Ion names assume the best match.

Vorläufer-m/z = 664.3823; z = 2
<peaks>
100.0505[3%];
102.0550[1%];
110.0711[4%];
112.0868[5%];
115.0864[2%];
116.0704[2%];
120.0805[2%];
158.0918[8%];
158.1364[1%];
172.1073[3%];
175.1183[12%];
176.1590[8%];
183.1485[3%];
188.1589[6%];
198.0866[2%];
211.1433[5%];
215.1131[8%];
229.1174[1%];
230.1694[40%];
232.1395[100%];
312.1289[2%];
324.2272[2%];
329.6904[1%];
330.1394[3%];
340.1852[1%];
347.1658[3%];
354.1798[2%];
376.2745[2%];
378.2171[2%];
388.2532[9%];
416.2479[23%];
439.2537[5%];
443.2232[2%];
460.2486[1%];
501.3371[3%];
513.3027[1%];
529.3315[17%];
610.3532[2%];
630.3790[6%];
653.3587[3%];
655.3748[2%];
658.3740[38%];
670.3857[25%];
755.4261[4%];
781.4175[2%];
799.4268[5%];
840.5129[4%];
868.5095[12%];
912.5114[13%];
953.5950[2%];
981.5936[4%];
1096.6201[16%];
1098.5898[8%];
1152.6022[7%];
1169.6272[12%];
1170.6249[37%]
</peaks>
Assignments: 175.1183 [y(1)]; 232.1395 [y(2)]; 347.1658 [y(3)]; 460.2486 [y(4)]; 670.3857 [y(6)]; 799.4268 [y(7)]; 912.5114 [y(8)]; 416.2479 [b(1)]; 529.3315 [b(2)]; 658.3740 [b(3)]; 755.4261 [b(4)]; 868.5095 [b(5)]; 981.5936 [b(6)]; 1096.6201 [b(7)]; 158.0918 [y(1)-17]; 215.1131 [y(2)-17]; 330.1394 [y(3)-17]; 443.2232 [y(4)-17]; 653.3587 [y(6)-17]; 781.4175 [y(7)-18]; 388.2532 [a(1)]; 501.3371 [a(2)]; 630.3790 [a(3)]; 840.5129 [a(5)]; 953.5950 [a(6)]; 655.3748 [parent-18^2]; 183.1485 [internal PL-28]; 211.1433 [internal PL]; 229.1174 [internal LD]; 324.2272 [internal PLL]; 340.1852 [internal LEP]; 439.2537 [internal PLLD]; 102.0550 [immonium E]; 112.0868 [immonium R-17]; 230.1694 [cleaved tag]
Leading candidate: [+229.1629]-WLEPLLDGR
Posterior probability: 99%
Modified residues: a TMT 6/10/11-plex tag on the N-terminus
Molecular formula: C59[13C]4H99N14[15N]O16
Explained intensity: 78%
Backbone bonds with an ion: 8 of 8
From protein: Acyl-CoA dehydrogenase family member 10 (NEMVEDRAFT_v1g102677, A7S305)
Residues: 739-747
Taxon: Nematostella vectensis
Neutral mass: 1326.750 Da
Order not fixed by the main ion series: none

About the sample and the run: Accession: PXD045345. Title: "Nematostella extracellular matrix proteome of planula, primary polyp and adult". Organism of origin: Nematostella vectensis. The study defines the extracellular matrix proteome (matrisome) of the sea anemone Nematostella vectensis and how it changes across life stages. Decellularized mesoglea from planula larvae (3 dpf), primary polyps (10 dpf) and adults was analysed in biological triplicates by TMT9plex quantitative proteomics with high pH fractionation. Digestion of the proteins employed trypsin. Which instrument? Q Exactive.